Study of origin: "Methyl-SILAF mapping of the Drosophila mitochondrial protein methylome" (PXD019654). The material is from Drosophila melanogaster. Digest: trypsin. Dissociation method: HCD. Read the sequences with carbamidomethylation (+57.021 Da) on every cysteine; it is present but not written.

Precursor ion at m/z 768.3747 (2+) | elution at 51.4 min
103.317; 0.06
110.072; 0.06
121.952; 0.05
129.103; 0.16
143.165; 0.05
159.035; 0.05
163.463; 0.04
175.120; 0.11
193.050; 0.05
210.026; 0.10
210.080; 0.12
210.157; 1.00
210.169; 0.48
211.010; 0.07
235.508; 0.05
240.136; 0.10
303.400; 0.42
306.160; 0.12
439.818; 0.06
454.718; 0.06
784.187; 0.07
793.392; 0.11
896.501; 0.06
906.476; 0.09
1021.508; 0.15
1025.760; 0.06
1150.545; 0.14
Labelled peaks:
175.120  y1 +R
306.160  y2 +M
793.392  y6
906.476  y7 +I
1021.508  y8 +D
1150.545  y9 +E
240.136  b2-H2O
Possible peptides:
- EKQEDITKEEMR: almost certain
Modified residues: none
Theoretical neutral mass: 1534.7297 Da
Error: +3.3 ppm
Explained intensity: 21%
Cleavages seen: 6 of 11
Source protein: Large ribosomal subunit protein mL45 (mRpL45, Q9VCX3)
Position in protein: 77-88
Organism: Drosophila melanogaster
Neutral mass: 1534.735 Da